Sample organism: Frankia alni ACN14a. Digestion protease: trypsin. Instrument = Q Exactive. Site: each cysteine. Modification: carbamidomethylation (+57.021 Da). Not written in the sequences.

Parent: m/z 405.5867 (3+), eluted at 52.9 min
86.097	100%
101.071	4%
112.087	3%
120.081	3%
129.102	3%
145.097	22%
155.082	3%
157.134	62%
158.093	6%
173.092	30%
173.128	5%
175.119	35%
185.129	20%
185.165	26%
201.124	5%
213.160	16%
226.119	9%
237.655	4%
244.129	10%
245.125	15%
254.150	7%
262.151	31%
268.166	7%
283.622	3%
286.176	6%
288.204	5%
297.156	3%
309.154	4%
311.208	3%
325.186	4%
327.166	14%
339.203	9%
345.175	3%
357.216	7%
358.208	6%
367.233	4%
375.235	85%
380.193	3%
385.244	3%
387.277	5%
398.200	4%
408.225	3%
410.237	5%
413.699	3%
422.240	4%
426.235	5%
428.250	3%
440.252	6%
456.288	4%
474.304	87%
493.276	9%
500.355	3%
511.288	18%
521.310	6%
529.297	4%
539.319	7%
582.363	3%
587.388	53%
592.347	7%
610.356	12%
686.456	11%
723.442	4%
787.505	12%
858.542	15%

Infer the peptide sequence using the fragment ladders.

With a charge of 3+, the precursor at m/z 405.5867 amounts to 1213.738 Da as a neutral molecule.

Here is the y series, read from the C-terminus and starting from water plus a proton (19.018):
y1 175.119: +156.101 = R
y2 262.151: +87.032 = S
y3 375.235: +113.084 = L/I
y4 474.304: +99.069 = V
y5 587.388: +113.084 = L/I
y6 686.456: +99.068 = V
y7 787.505: +101.049 = T
y8 858.542: +71.037 = A
Taking the last y ion from MH+ leaves 356.20 = a gap, not read here

b series from the N-terminal end, starting value H+ (1.007):
b2 185.129: +184.122 = tentatively A + L/I, order unknown
b3 286.176: +101.047 = T
b4 357.216: +71.040 = A
b5 428.250: +71.034 = A
b6 529.297: +101.047 = T

The steps fix (184.122 Da)TAATVLVLSR, where a mass stands for residues that they leave open. L is written for L/I.

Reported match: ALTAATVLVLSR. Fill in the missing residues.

The gap of 184.122 is AL, calculated 184.121.
Whole peptide: calculated 1213.739 Da, measured 1213.738.

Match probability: 0.99
Assignments: 86.097 (immonium L/I) | 112.087 (immonium R-NH3) | 145.097 (internal TA-CO) | 155.082 (internal TA-H2O) | 157.134 (a2) | 158.093 (y1-NH3) | 173.092 (internal TA) | 173.128 (internal TV-CO) | 175.119 (y1) | 185.129 (b2) | 185.165 (internal VL-CO) | 201.124 (internal TV) | 213.160 (internal VL) | 226.119 (internal TAA-H2O) | 237.655 (y4++) | 244.129 (internal TAA) | 245.125 (y2-NH3) | 262.151 (y2) | 268.166 (b3-H2O) | 286.176 (b3) | 339.203 (b4-H2O) | 345.175 (internal TAAT) | 357.216 (b4) | 358.208 (y3-NH3) | 375.235 (y3) | 385.244 (internal ATVL) | 410.237 (b5-H2O) | 428.250 (b5) | 456.288 (y4-H2O) | 474.304 (y4) | 511.288 (b6-H2O) | 529.297 (b6) | 587.388 (y5) | 610.356 (b7-H2O) | 686.456 (y6) | 723.442 (b8-H2O) | 787.505 (y7) | 858.542 (y8)